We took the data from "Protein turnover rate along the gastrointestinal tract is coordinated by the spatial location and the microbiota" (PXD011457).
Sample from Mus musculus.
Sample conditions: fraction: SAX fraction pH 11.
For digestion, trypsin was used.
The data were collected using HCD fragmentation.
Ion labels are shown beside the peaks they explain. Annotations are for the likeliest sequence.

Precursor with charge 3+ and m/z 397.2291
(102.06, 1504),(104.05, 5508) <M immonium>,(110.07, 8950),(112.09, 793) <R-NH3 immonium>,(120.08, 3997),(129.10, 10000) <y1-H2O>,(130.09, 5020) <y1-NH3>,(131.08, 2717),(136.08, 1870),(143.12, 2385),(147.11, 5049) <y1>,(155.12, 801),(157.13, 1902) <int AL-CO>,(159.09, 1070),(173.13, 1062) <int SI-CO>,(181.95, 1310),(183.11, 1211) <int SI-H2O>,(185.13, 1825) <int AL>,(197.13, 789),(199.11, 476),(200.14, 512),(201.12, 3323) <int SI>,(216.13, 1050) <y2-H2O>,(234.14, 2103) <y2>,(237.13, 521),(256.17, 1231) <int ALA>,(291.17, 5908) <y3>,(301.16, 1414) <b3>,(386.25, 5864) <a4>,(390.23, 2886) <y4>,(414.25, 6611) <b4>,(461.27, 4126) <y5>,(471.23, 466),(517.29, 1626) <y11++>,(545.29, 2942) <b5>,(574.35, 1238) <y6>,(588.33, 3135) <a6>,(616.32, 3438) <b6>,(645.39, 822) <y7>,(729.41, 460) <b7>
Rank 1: RGSIMALAVGSK
Posterior probability: 99%
Alternative assignments: none
Formula: C50H92N16O15S | Theoretical neutral mass: 1188.6649 Da | Cleavages seen: 10 of 11 | Species: Mus musculus | Precursor neutral mass: 1188.665 Da | Residues the ladder does not order: G2-S3